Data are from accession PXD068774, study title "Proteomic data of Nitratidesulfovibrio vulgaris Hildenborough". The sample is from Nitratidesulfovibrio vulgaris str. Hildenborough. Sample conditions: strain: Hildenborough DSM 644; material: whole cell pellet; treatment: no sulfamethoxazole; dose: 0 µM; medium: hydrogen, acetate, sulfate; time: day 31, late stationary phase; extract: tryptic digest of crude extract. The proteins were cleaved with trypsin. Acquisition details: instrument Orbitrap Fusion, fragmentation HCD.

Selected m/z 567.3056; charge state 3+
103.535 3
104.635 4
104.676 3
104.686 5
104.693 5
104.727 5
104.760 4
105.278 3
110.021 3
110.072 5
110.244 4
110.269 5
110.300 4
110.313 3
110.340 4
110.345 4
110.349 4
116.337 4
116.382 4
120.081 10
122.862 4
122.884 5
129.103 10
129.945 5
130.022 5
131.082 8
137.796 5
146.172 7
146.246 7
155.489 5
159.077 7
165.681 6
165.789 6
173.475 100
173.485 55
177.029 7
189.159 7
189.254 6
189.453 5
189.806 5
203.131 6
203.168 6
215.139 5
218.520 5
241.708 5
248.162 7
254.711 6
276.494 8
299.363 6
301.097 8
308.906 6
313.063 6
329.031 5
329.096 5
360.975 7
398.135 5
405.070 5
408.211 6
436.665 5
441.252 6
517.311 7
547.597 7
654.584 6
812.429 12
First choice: SALEGAFVLHDNVVTK
Match confidence: tentative
Neutral mass: 1698.895 Da
Ion assignments: y7 = 812.429, immonium F = 120.081, y1-18 = 129.103, a2 = 131.082, y2 = 248.162, b2 = 159.077, immonium H = 110.072, y4-17^2 = 215.139